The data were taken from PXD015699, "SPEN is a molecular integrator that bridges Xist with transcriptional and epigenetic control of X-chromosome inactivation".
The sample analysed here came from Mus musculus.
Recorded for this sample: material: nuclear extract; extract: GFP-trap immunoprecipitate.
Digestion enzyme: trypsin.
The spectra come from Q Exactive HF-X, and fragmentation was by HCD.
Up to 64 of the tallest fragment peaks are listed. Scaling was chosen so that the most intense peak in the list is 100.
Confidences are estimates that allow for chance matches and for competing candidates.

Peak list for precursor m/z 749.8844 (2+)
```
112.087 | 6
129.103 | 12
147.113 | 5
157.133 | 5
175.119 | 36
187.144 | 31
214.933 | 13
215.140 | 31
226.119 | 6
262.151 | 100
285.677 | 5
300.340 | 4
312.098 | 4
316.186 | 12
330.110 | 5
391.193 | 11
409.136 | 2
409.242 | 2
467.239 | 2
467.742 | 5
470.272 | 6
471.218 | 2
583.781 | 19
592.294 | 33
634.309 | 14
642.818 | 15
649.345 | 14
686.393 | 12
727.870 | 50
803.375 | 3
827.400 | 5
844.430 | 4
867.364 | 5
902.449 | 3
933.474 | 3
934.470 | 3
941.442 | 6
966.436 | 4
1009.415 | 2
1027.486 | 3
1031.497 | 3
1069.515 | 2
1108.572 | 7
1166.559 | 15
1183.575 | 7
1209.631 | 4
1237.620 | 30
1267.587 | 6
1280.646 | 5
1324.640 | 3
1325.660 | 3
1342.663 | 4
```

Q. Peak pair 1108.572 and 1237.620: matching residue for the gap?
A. The peaks are 129.048 apart, matching glutamate (E) with residue mass 129.043.

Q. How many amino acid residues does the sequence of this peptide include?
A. It has 13 residues.

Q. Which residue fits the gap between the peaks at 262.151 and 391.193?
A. A gap of 129.042 fits glutamate (E), residue mass 129.043.

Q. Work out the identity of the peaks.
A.
175.12 y1 +R
262.15 y2 +S
391.19 y3 +E
844.43 y7
1183.58 y10 +PQN
592.29 y10^2
642.82 y11^2 +T
215.14 b2 +TI
316.19 b3 +T
1108.57 b10
1237.62 b11 +E
1324.64 b12 +S
827.40 y7-NH3
941.44 y8-NH3
1069.52 y9-NH3
1166.56 y10-NH3
583.78 y10-NH3^2
1267.59 y11-NH3
634.31 y11-NH3^2
187.14 a2
226.12 int(PQ)
112.09 imm(R-NH3)

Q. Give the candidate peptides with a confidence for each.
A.
* TITPQNAPREESR | confident, 99%

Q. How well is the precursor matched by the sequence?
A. The calculated m/z comes out at 749.8841, for an error of +0.5 ppm.

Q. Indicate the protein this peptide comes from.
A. Bcl-2-associated transcription factor 1 (Bclaf1, Q8K019), residues 303 to 315.

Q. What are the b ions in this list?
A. b2, b3, b10, b11 and b12.